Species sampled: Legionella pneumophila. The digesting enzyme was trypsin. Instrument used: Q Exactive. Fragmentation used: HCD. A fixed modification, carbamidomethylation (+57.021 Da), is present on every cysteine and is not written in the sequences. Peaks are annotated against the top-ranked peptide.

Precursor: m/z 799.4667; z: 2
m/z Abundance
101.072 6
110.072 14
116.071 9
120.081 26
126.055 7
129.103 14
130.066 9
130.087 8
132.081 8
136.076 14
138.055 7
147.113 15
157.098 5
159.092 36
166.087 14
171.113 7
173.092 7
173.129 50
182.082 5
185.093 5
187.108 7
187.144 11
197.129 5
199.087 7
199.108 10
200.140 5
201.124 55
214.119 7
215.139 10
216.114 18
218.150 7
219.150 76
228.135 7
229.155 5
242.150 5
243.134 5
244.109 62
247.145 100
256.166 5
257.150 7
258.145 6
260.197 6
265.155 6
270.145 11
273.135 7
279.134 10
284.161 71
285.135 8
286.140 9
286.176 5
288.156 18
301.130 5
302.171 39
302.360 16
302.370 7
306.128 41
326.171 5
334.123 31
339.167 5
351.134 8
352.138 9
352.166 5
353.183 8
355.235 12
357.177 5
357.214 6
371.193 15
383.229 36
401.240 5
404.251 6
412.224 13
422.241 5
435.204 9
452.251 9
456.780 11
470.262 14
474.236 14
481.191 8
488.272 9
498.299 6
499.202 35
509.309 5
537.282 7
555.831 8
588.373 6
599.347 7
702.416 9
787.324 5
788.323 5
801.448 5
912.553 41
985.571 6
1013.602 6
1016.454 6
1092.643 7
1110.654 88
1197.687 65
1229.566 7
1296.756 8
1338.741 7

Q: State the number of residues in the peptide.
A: A total of 16 residues.

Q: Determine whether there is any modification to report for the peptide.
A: None to report.

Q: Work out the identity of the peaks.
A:
m/z 129.103: y1-H2O
m/z 130.087: y1-NH3
m/z 147.113: y1
m/z 173.129: a2
m/z 200.140: y2-H2O
m/z 201.124: b2
m/z 218.150: y2
m/z 258.145: internal SVA
m/z 270.145: internal TVS-H2O
m/z 284.161: b3-H2O
m/z 286.140: internal SPT
m/z 288.156: internal TVS
m/z 302.171: b3
m/z 383.229: b4-H2O
m/z 401.240: b4
m/z 404.251: y4
m/z 456.780: y9^2
m/z 470.262: b5-H2O
m/z 488.272: b5
m/z 498.299: y10-H2O^2
m/z 509.309: internal PINAL
m/z 555.831: y11^2
m/z 588.373: y6
m/z 599.347: y12^2
m/z 702.416: y7
m/z 912.553: y9
m/z 1013.602: y10
m/z 1092.643: y11-H2O
m/z 1110.654: y11
m/z 1197.687: y12
m/z 1296.756: y13

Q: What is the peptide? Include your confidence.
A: SLTVSPTPINALSVAK (0.99)

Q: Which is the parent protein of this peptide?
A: Membrane-associated HD superfamily hydrolase (JBJ86_11815, A0AAN5PI07), residues 271 to 286 (shared; other genes: 4).

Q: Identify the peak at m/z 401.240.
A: Peak at m/z 401.240, assigned b4: the first 4 residues (SLTV), charge 1+.

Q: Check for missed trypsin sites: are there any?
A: There are none.